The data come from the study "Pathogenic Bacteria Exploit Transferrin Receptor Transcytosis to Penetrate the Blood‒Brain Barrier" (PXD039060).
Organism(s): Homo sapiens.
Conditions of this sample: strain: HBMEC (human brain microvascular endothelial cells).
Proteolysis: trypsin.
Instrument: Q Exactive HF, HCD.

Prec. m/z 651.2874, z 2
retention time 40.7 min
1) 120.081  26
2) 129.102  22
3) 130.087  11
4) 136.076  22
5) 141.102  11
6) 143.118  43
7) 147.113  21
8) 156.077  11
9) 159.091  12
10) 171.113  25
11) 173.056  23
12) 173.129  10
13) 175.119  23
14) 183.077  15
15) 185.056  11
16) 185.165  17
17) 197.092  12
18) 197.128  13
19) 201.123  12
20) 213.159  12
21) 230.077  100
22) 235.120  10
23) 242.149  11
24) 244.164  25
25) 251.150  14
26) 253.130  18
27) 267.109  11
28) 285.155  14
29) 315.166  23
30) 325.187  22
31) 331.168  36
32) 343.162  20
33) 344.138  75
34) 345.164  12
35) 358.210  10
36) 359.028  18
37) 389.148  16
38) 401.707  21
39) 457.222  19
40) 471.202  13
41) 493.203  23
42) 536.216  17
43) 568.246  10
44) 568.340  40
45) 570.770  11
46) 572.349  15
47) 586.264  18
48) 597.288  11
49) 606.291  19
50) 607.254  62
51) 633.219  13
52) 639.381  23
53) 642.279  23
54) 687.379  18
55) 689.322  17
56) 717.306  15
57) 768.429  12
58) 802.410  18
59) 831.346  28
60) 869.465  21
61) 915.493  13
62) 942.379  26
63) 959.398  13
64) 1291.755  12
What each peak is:
344.14  y3 +HGM
457.22  y4 +L
586.26  y5 +E
717.31  y6 +M
831.35  y7 +N
959.40  y8 +Q
173.06  b2 +DG
230.08  b3 +G
343.16  b4 +L
942.38  y8-17
471.20  y8-18^2+
315.17  a4
642.28  prec-18^2+
Likeliest peptide: DGGLQNMELHGM - 0.99
PTMs: none; Precursor mass error: +4.8 ppm; Protein match: Coatomer subunit delta (ARCN1, P48444); Location: 289-300; Residues the ladder does not order: D1-G2, H10-M12